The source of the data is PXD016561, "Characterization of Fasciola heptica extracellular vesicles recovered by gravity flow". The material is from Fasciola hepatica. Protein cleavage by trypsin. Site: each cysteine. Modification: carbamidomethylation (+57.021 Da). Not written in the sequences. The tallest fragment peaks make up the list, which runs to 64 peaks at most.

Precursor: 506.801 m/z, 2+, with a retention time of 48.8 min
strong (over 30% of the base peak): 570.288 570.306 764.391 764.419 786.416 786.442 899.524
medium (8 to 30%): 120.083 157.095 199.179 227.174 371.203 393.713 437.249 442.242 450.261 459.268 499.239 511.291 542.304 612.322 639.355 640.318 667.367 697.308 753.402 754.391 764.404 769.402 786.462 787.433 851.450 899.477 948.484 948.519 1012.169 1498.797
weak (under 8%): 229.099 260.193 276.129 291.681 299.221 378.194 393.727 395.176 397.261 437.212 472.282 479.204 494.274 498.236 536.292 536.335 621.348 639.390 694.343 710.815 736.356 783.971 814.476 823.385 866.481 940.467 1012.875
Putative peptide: ILFQNHLK
P(correct): 0.99
Also possible: none
Elemental formula: C48H77N13O11; Monoisotopic mass: 1011.5866 Da; Matched intensity: 30%; Backbone bonds with an ion: 7 of 7; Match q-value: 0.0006; Taxon: Fasciola hepatica; Order taken from the database: none
Assigned peaks:
Imm-F: 120.083
a2: 199.179
b2: 227.174
y2: 260.193
y6²⁺: 393.713
y3: 397.261
y7²⁺: 450.261
y4-NH3: 494.274
y4: 511.291
y5: 639.355
b6: 753.402
y6-NH3: 769.402
y6: 786.416
b7: 866.481
y7: 899.524